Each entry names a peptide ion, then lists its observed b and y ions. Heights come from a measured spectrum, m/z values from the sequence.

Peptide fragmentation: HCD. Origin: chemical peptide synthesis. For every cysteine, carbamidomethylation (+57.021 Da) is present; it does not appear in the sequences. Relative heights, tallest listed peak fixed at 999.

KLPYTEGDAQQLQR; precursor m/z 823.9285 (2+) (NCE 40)
175.1190 511 y1
242.1863 83 b2
303.1775 131 y2
416.2616 119 y3
544.3202 143 y4
672.3787 119 y5
743.4158 999 y6
858.4428 107 y7
915.4643 630 y8
1044.5068 405 y9
1103.5367 36 b10
1145.5546 785 y10
1308.6179 297 y11
1405.6707 250 y12

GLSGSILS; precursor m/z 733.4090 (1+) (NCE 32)
171.1128 219 b2
219.1339 234 y2
258.1448 484 b3
315.1663 297 b4
402.1983 999 b5
515.2824 578 b6
628.3665 203 b7

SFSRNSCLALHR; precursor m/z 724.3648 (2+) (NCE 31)
175.1190 999 y1
235.1077 110 b2
312.1779 170 y2
425.2619 100 y3
478.2408 110 b4
496.2990 130 y4
512.2375 40 b9++
563.7985 40 y9++
607.3146 60 y10++
609.3831 90 y5
637.3090 120 b11++
769.4138 90 y6
856.4458 180 y7
952.4305 50 b8
970.4887 260 y8
1023.4677 140 b9
1136.5518 310 b10
1273.6106 579 b11

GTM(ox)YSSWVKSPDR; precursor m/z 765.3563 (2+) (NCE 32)
159.0764 130 b2
175.1190 609 y1
290.1459 70 y2
306.1118 320 b3
387.1987 470 y3
444.2403 50 y7++
469.1751 60 b4
474.2307 969 y4
487.7563 80 y8++
531.2723 150 y9++
556.2072 60 b5
602.3256 839 y5
612.8040 220 y10++
643.2392 50 b6
686.3217 260 y11++
701.3940 689 y6
736.8456 50 y12++
829.3185 30 b7
887.4734 589 y7
928.3869 40 b8
974.5054 819 y8
1056.4819 20 b9
1061.5375 999 y9
1143.5139 50 b10
1224.6007 689 y10
1355.5936 40 b12
1371.6361 40 y11

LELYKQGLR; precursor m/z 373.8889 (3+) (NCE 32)
175.1190 320 y1
243.1339 300 b2
288.2030 40 y2
301.1927 230 y5++
345.2245 440 y3
356.2180 20 b3
382.7243 200 y6++
439.2664 80 y7++
473.2831 999 y4
503.7876 50 y8++
601.3780 889 y5
764.4413 569 y6
775.4349 10 b6
877.5254 20 y7

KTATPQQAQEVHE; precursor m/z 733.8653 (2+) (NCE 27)
230.1499 110 b2
285.1194 999 y2
301.1870 80 b3
384.1878 140 y3
402.2347 380 b4
477.7538 10 b9++
499.2875 10 b5
513.2303 80 y4
533.2516 200 y9++
542.2751 80 b10++
583.7755 90 y10++
591.8093 30 b11++
619.2940 10 y11++
627.3461 50 b6
641.2889 80 y5
660.3387 809 b12++
669.8179 100 y12++
712.3260 190 y6
755.4046 70 b7
826.4418 60 b8
840.3846 70 y7
954.5003 60 b9
968.4432 30 y8
1065.4960 769 y9
1083.5430 160 b10
1166.5437 120 y10
1182.6113 420 b11
1237.5808 110 y11
1338.6284 50 y12

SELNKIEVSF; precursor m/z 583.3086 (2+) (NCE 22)
166.0863 999 y1
217.0819 380 b2
253.1183 869 y2
330.1660 70 b3
352.1867 130 y3
457.2531 90 b8++
475.2713 90 y8++
500.7691 230 b9++
594.3134 40 y5
685.3879 100 b6
814.4305 220 b7
836.4512 210 y7
913.4989 769 b8
949.5353 370 y8
1000.5309 370 b9

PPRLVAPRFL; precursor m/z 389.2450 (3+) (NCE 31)
132.1019 20 y1
232.6526 10 b4++
266.6657 20 y4++
282.1868 30 b5++
317.7054 20 b6++
351.2139 10 b3
486.3111 20 y8++
532.3242 110 y4
534.8375 999 y9++
563.3664 20 b5
603.3613 50 y5
702.4297 20 y6
815.5138 40 y7

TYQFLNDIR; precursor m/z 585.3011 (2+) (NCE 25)
175.1190 80 y1
265.1183 430 b2
288.2030 390 y2
315.6821 30 y5++
389.2163 20 y6++
393.1768 270 b3
403.2299 90 y3
453.2456 260 y7++
517.2729 340 y4
534.7773 80 y8++
540.2453 100 b4
630.3569 460 y5
653.3293 30 b5
767.3723 10 b6
777.4254 999 y6
882.3992 20 b7
905.4839 999 y7
1068.5472 20 y8